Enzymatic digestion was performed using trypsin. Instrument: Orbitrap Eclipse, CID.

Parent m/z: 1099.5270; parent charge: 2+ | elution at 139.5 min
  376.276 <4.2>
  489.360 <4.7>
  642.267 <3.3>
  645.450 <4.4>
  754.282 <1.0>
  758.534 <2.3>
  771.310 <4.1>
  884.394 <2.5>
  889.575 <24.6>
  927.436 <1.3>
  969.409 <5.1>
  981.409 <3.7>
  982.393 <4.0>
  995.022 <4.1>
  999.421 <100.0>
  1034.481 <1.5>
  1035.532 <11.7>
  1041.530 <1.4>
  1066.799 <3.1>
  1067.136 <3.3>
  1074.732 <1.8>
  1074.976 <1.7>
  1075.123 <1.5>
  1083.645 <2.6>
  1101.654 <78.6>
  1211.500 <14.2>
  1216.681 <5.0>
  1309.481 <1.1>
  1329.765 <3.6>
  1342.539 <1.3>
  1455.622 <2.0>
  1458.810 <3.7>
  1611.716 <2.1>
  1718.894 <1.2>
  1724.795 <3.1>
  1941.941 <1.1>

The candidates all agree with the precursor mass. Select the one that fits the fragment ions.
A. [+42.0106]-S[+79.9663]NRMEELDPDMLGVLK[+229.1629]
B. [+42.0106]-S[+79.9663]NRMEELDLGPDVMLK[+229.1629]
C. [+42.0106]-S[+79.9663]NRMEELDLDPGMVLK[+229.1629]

A: [+42.0106]-S[+79.9663]NRMEELDPDMLGVLK[+229.1629]. Per candidate, the matched b and y ions number 12 for A, 8 for B and 8 for C.

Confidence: 0.99
Fragment ions: 376.276: y1, 489.360: y2, 642.267: b5-H3PO4, 645.450: y4, 758.534: y5, 771.310: b6-H3PO4, 884.394: b7-H3PO4, 889.575: y6, 995.022: y15(2+), 999.421: b8-H3PO4, 1083.645: y8-H2O, 1101.654: y8, 1211.500: b10-H3PO4, 1216.681: y9, 1309.481: b10, 1329.765: y10, 1342.539: b11-H3PO4, 1455.622: b12-H3PO4, 1458.810: y11, 1611.716: b14-H3PO4, 1718.894: y13, 1724.795: b15-H3PO4